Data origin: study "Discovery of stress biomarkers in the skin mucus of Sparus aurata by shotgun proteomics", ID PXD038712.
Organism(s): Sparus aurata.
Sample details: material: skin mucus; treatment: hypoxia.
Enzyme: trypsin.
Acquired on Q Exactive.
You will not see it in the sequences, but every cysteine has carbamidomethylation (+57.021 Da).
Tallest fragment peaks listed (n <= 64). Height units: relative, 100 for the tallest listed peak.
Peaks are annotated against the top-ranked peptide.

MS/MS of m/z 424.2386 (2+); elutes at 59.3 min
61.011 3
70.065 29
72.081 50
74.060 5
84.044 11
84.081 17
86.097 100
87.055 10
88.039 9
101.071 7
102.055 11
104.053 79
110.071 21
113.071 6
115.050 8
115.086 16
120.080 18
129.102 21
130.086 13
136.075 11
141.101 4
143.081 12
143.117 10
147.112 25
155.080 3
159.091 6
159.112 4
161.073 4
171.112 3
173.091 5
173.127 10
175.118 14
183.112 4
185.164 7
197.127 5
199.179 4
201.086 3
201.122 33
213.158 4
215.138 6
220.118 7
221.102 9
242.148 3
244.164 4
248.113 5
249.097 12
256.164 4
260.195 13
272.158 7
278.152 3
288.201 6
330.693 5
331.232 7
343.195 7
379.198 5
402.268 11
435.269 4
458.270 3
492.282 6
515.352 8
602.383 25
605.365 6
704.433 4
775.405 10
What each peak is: imm(K-NH3) at 84.08; imm(L/I) at 86.10; a2+ at 87.06; imm(M) at 104.05; b2+ at 115.05; y1-H2O+ at 129.10; y1-NH3+ at 130.09; y1+ at 147.11; int. LAA at 256.16; y2+ at 260.20; int. SLA at 272.16; y3+ at 331.23; int. SLAA at 343.20; y4+ at 402.27; y5+ at 515.35; y6+ at 602.38
Sequence: GGMSLAALK - almost certain
Modifications: none
Chemical formula: C36H66N10O11S
Theoretical neutral mass: 846.4633 Da
Error: -0.8 ppm
Matched intensity: 45%
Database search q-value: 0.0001
Observed mass: 846.463 Da